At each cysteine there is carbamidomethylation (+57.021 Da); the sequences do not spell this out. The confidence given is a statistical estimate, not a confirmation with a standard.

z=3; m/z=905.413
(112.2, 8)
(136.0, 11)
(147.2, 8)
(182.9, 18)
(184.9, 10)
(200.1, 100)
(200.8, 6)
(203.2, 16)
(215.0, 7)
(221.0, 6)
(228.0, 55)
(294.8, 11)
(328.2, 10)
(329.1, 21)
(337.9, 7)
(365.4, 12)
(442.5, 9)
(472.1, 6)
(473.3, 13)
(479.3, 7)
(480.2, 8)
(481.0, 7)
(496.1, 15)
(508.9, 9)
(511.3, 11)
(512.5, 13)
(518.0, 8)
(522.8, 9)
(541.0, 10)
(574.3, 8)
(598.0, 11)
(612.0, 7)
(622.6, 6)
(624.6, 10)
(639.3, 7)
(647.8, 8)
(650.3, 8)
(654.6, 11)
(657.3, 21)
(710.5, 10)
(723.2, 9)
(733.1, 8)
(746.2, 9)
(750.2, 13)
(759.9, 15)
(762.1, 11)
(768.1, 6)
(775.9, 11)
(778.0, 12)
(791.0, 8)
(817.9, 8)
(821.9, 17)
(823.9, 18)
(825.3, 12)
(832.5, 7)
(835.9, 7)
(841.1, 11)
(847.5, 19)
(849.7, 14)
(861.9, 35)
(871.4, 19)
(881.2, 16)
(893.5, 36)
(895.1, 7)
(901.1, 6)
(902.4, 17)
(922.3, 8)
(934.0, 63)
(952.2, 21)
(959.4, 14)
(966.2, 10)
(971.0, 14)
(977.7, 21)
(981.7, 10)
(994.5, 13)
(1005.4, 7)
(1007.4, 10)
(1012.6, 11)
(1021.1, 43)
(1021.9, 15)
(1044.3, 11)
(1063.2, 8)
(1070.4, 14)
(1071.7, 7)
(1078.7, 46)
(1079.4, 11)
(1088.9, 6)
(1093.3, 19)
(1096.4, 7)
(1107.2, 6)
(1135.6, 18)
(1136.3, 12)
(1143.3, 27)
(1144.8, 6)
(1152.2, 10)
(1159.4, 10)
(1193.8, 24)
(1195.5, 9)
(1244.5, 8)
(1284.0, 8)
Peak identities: 147.2 y1; 473.3 y4; 657.3 y6; 902.4 y9; 959.4 y10; 1159.4 y12; 768.1 y16^2; 512.5 y16^3; 861.9 y18^2; 934.0 y20^2; 977.7 y21^2; 1021.1 y22^2; 1078.7 y23^2; 1143.3 y24^2; 1193.8 y25^2; 1244.5 y26^2; 228.0 b2; 329.1 b3; 639.3 y6-18; 200.1 a2
Likeliest peptide: NLTTEDSSGSSTSNSSAEGSGTPSPTKK
Reliability: 99%
Could also be: n/a
Modified residues: none
Formula: C106H176N32O51
Theoretical neutral mass: 2713.2162 Da
Share of listed intensity explained: 39%
Bond coverage: 15 of 27
Protein's organism: Drosophila melanogaster
Neutral mass: 2713.217 Da
Residues whose order the peaks leave open: N1-L2, G9-S10, S11-T12, S13-S16, A17-E18, S20-T22, P23-S24, P25-K27

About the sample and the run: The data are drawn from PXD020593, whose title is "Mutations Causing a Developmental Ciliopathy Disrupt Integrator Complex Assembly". The study's record names Drosophila melanogaster and Homo sapiens. The study identifies INTS13 germline variants in families with an oral-facial-digital ciliopathy and tests how they affect Integrator complex assembly. These runs are affinity pull-downs from nuclear extracts of S2 cells expressing tagged wild-type INTS13, the two patient-derived INTS13 variants, or INTS15, compared with control pull-downs, to identify co-purifying Integrator subunits. Conditions of this sample: strain: S2. Proteolytic enzyme: trypsin. Measurements were performed with Orbitrap Fusion as the instrument. The fragment scans are low resolution (about ±0.5 m/z).